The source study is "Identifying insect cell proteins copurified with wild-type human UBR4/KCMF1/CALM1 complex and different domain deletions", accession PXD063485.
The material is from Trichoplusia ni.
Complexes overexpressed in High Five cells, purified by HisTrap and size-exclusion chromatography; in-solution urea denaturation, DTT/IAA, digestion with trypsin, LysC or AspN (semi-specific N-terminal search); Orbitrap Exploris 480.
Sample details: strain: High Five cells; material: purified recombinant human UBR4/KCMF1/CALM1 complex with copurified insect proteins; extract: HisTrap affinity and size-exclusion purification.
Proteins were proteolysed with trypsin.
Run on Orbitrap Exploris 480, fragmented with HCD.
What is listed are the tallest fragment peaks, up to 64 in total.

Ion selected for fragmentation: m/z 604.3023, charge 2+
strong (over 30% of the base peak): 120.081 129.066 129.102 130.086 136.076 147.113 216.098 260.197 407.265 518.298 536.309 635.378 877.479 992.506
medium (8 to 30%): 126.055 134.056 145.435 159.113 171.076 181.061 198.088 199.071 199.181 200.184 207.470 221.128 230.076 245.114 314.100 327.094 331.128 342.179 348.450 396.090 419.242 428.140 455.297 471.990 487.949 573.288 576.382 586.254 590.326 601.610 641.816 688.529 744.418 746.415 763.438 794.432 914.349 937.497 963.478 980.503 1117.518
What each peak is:
immonium F	120.08
y1-H2O+	129.10
y1-NH3+	130.09
y1+	147.11
b2-H2O+	198.09
b2-NH3+	199.07
b2+	216.10
int. ND	230.08
y2+	260.20
b3-NH3+	314.10
b3+	331.13
int. NQV	342.18
y3+	407.27
b4-NH3+	428.14
y4-H2O+	518.30
y4+	536.31
y5+	635.38
y6-NH3+	746.42
y6+	763.44
y7+	877.48
y8+	992.51
Best match: TNDNQVEFLK
Match confidence: 0.99
Modifications: none
Explained intensity: 58%
Bonds covered: 8 of 9
Source protein: Nuclear pore complex protein Nup85 (LOC113492237, A0A7E5VAW0)
Protein positions: 101-110
Precursor neutral mass: 1206.590 Da
Order not shown by the fragments: T1-N2